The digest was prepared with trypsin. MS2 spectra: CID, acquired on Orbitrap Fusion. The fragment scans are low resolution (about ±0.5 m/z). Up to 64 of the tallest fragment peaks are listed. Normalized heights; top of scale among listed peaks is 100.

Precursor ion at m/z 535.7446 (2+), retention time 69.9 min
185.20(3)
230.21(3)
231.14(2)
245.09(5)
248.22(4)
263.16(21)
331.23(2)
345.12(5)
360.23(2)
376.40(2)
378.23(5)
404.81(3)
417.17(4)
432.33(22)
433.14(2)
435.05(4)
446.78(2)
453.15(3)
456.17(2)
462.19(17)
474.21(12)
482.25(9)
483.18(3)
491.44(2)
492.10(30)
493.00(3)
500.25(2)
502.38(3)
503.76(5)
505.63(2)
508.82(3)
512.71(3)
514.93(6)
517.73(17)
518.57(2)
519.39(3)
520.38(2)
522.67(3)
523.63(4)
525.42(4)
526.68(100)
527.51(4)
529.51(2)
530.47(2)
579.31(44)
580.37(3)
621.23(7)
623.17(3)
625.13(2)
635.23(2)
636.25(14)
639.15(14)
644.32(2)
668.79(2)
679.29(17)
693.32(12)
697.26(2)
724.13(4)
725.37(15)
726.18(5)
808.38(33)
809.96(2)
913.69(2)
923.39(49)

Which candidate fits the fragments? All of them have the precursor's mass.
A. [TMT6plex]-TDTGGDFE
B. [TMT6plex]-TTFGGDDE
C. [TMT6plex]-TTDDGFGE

B

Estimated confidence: confident
Explained peaks: 526.68: prec-H2O^2+; 923.39: b7; 579.31: b3; 808.38: b6; 492.10: y5; 432.33: b2; 263.16: y2; 636.25: b4; 639.15: y6; 474.21: y5-H2O; 693.32: b5; 621.23: y6-H2O; 245.09: y2-H2O; 378.23: y3; 435.05: y4; 417.17: y4-H2O; 493.00: y5 isotope; 580.37: b3 isotope; 433.14: b2 isotope; 331.23: b1